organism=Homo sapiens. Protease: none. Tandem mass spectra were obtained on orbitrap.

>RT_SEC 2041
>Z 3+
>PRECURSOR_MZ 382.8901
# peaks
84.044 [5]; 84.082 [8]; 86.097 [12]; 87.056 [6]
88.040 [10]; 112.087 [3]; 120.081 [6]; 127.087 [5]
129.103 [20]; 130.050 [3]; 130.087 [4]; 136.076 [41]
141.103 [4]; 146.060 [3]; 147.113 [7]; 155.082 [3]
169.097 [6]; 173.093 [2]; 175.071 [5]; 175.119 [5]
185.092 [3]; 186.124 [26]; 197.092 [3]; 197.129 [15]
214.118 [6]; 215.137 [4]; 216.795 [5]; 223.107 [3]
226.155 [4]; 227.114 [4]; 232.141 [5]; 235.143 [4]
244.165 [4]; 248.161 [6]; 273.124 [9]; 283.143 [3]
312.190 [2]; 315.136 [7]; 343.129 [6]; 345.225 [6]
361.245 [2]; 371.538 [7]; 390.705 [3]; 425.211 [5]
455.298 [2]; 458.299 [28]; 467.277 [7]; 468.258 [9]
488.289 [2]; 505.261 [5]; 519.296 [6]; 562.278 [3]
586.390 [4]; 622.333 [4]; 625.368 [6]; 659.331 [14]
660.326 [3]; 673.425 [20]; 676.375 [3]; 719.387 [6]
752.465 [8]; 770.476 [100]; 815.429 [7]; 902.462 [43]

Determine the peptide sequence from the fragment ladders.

In neutral form, the 3+ precursor at m/z 382.8901 has a mass of 1145.648 Da.

y ions, from the C-terminus, starting at water plus a proton (19.018):
y1 147.113: +128.095 = K
y2 248.161: +101.048 = T
y3 361.245: +113.084 = L/I
y4 458.299: +97.054 = P
y5 586.390: +128.091 = K
y6 673.425: +87.035 = S
y7 770.476: +97.051 = P
MH+ - last y ion: 376.18 = residues not identified by this step

Together the steps give <376.18>PSKPLTK, with each open stretch written as its mass. L = Leu or Ile.

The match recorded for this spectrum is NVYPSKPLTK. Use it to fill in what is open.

- NVY: calculated 376.175, observed 376.18
Whole peptide: calculated 1145.644 Da, measured 1145.648.

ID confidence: confident, 99%
Peak labels: 770.476 y7, 136.076 Y immonium, 458.299 y4, 186.124 a2, 673.425 y6, 129.103 y1-H2O, 197.129 int. LT-H2O, 86.097 L/I immonium, 84.082 K-NH3 immonium, 752.465 y7-H2O, 467.277 y8^2, 147.113 y1, 248.161 y2, 87.056 a1, 214.118 b2, 215.137 int. LT, 130.087 y1-NH3, 226.155 int. KP, 586.390 y5, 185.092 int. PS, 197.092 b2-NH3, 361.245 y3, 312.190 int. PLT